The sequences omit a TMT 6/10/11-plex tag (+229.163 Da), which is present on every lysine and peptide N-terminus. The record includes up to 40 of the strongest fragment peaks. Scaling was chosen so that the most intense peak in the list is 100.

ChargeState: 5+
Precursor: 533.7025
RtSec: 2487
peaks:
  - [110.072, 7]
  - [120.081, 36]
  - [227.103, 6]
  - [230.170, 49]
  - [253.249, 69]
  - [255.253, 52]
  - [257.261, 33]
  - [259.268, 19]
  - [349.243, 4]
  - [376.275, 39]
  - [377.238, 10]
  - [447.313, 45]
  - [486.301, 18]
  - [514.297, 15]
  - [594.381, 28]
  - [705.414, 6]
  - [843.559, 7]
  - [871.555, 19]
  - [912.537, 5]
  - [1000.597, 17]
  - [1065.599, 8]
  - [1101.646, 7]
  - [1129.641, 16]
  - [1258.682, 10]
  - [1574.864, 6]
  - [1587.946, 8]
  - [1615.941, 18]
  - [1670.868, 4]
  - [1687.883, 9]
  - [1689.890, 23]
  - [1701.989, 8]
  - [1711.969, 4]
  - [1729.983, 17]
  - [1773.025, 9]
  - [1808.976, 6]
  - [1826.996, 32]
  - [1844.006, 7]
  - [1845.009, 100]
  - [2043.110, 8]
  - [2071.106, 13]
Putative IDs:
1. FHKEEEKNDPEFAK | 99%
Modifications: only the fixed ones | Molecular formula: C110[13C]16H194N24[15N]4O34 | Precursor mass error: +1.2 ppm | Backbone bonds with an ion: 12 of 13 | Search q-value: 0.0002 | Precursor neutral mass: 2663.476 Da | Residues the ladder does not order: P10-E11
Annotated peaks:
- immonium H, 110.072
- immonium F, 120.081
- int PE, 227.103
- whole tag, 230.170
- a1, 349.243
- y1, 376.275
- b1, 377.238
- y2, 447.313
- a2, 486.301
- b2, 514.297
- y3, 594.381
- y4-H2O, 705.414
- a3, 843.559
- b3, 871.555
- b4, 1000.597
- a5, 1101.646
- b5, 1129.641
- b6, 1258.682
- a7, 1587.946
- b7, 1615.941
- a8, 1701.989
- b8-H2O, 1711.969
- b8, 1729.983
- b9-H2O, 1826.996
- b9, 1845.009
- a11, 2043.110
- b11, 2071.106

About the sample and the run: The sample is from Lathyrus oleraceus subsp. oleraceus. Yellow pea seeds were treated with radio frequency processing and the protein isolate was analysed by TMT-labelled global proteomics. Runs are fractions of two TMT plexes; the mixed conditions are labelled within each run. Experimental condition: material: seed protein isolate. The sample was digested using trypsin. Spectrometer: Q Exactive.